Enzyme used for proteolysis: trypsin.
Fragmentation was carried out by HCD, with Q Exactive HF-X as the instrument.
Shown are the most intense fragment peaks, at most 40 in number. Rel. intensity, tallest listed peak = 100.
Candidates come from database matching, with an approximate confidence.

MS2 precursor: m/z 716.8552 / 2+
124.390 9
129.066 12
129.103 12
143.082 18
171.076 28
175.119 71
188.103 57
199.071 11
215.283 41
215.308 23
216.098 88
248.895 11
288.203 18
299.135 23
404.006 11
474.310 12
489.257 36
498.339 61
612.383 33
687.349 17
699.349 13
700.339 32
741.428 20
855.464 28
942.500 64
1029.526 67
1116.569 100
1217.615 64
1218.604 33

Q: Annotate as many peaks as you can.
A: y1 at 175.119 | y2 at 288.203 | y4 at 498.339 | y5 at 612.383 | y6 at 741.428 | y7 at 855.464 | y8 at 942.500 | y9 at 1029.526 | y10 at 1116.569 | y11 at 1217.615 | b2 at 216.098 | b2-NH3 at 199.071 | b3-H2O at 299.135 | a2 at 188.103

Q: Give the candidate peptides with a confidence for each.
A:
- NTTSSSNENPILR (0.99)

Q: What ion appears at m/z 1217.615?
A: m/z 1217.615, ion y11, the last 11 residues (TSSSNENPILR), charge 1+.

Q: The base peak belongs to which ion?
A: At m/z 1116.569 the ion is y10, which denotes the last 10 residues (SSSNENPILR), charge 1+.

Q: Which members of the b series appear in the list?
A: b2.